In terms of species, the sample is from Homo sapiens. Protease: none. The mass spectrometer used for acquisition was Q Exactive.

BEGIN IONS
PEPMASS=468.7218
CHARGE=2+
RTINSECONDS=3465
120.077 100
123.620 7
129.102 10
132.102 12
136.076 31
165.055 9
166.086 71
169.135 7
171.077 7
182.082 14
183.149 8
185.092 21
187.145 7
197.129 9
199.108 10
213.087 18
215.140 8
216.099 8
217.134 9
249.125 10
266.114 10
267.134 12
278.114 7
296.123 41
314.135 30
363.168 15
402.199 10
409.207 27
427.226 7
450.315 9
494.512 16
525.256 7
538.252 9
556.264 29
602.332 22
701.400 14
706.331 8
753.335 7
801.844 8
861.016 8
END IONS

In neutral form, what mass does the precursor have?
A neutral mass of 935.429 Da follows from (m/z − 1.00728) × 2.

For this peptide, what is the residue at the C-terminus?
F, phenylalanine.

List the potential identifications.
DPTIENTF (confidence 99%)

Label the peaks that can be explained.
166.086: y1; 185.092: a2; 187.145: int(TI-CO); 197.129: int(TI-H2O); 199.108: int(PT); 213.087: b2; 215.140: int(TI); 216.099: int(NT); 249.125: y2-H2O; 267.134: y2; 296.123: b3-H2O; 314.135: b3; 363.168: y3-H2O; 409.207: b4-H2O; 538.252: b5-H2O; 556.264: b5; 753.335: b7-H2O

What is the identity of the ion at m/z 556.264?
That peak, m/z 556.264, is b5: the first 5 residues (DPTIE), charge 1+.

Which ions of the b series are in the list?
b2, b3 and b5.

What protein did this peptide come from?
GTP-binding protein Rheb (RHEB, Q15382), residues 36 to 43.

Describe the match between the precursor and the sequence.
Since the calculated m/z is 468.7191, the error works out to +5.8 ppm.